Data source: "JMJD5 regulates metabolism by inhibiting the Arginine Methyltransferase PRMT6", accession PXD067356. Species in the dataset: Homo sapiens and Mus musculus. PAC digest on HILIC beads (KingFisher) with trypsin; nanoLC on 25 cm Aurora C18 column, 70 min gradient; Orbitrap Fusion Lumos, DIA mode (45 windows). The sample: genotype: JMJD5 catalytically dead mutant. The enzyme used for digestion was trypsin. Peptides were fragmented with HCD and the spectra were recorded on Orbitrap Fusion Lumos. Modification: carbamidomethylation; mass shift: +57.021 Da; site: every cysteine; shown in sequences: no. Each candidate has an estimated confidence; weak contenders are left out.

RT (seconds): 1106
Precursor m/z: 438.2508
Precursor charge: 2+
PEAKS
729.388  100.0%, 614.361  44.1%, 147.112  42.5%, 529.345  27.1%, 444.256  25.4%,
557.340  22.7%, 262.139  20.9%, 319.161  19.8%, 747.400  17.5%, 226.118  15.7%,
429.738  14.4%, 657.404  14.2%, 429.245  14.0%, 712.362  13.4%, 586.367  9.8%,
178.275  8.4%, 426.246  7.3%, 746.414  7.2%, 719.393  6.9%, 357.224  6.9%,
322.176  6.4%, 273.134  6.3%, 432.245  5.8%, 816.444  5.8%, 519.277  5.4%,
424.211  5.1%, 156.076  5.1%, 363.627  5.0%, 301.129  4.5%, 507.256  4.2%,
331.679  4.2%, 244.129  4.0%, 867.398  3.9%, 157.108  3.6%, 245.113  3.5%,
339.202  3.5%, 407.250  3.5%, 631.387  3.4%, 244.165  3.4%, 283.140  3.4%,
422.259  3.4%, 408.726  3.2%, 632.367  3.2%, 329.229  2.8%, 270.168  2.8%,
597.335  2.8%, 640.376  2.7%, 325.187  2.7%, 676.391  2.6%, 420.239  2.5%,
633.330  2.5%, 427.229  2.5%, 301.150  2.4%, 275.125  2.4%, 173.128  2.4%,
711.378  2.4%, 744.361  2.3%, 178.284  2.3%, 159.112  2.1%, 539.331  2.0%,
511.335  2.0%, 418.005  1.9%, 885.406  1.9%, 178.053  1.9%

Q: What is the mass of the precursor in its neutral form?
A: It is 874.487 Da, since (m/z − 1.00728) × 2 gives that value.

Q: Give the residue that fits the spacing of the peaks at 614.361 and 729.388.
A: For a gap of 115.027, the match is aspartate (D), with residue mass 115.027.

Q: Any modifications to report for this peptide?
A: Negative.

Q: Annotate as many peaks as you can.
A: 147.112 y1, 244.129 y2-H2O, 245.113 y2-NH3, 262.139 y2, 270.168 b5-H2O^2, 301.150 y3-H2O, 319.161 y3, 329.229 a3, 357.224 b3, 426.246 b4-H2O, 427.229 b4-NH3, 429.245 p-H2O^2, 429.738 p-NH3^2, 432.245 y4, 444.256 b4, 519.277 y5, 529.345 a5, 539.331 b5-H2O, 557.340 b5, 586.367 a6, 597.335 b6-NH3, 614.361 b6, 632.367 y6, 711.378 b7-H2O, 712.362 b7-NH3, 719.393 y7, 729.388 b7

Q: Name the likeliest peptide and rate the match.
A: RSLSLGDK
How sure: firm

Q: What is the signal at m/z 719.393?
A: For m/z 719.393, the assignment is y7: the last 7 residues (SLSLGDK), charge 1+.

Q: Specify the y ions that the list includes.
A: y1, y2, y3, y4, y5, y6 and y7.

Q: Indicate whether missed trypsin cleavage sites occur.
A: Cleavage did not occur after R1; the total is 1.